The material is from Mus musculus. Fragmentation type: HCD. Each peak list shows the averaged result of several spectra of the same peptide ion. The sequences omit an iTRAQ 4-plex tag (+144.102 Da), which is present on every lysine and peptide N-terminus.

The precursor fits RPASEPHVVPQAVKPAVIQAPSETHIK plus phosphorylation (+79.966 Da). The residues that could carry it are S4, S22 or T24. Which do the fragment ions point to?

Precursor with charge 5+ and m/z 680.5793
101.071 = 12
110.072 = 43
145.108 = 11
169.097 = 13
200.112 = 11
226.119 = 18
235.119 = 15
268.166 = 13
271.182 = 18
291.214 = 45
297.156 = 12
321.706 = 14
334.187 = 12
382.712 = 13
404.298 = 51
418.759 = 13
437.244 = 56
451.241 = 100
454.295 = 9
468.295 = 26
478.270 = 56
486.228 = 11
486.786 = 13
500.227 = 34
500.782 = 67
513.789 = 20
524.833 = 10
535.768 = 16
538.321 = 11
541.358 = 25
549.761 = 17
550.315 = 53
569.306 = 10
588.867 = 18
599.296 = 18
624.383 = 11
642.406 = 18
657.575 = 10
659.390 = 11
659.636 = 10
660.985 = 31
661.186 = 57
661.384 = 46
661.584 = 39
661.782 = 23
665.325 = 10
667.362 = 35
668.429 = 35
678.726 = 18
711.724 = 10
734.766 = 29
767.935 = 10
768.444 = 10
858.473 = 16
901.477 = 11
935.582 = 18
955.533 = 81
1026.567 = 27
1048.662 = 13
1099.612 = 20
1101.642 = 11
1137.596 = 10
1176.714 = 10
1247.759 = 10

The modification resides on S4; written in full, RPAS[Phospho]EPHVVPQAVKPAVIQAPSETHIK. It is S4, and not S22, that fits y7 2+ at 478.270, b7 2+ at 500.227 and y7 at 955.533. Take y7 2+ at 478.270, b7 2+ at 500.227 and y7 at 955.533: this evidence fits S4 and not T24.

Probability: 0.99
Marked peaks: y1 = 291.21 | y2 = 404.30 | y3 = 541.36 | y3 2+ = 271.18 | y4 = 642.41 | y4 2+ = 321.71 | y6 = 858.47 | y7 = 955.53 | y7 2+ = 478.27 | y8 = 1026.57 | y8 2+ = 513.79 | y13 2+ = 767.94 | y18 2+ = 1101.64 | y18 3+ = 734.77 | b7 2+ = 500.23 | b8 2+ = 549.76 | b9 2+ = 599.30 | y9-NH3 = 1137.60 | y9-NH3 2+ = 569.31 | b4-H3PO4 = 538.32 | b5-H3PO4 = 667.36 | b5-H3PO4 2+ = 334.19 | b6-H3PO4 2+ = 382.71 | b7-H3PO4 = 901.48 | b7-H3PO4 2+ = 451.24 | b8-H3PO4 2+ = 500.78 | b9-H3PO4 = 1099.61 | b9-H3PO4 2+ = 550.32 | parent-H3PO4 5+ = 660.99 | internal-PA = 169.10 | internal-PQ = 226.12 | internal-PH = 235.12 | internal-PAV = 268.17 | internal-PQA = 297.16 | internal-PSETHI = 665.33 | internal-PQAVK = 668.43 | imm. Q = 101.07 | imm. H = 110.07 | whole tag = 145.11 | parent-H3PO4 5+ M+1 = 661.19 | parent-H3PO4 5+ M+2 = 661.38 | parent-H3PO4 5+ M+3 = 661.58 | y13 2+ M+1 = 768.44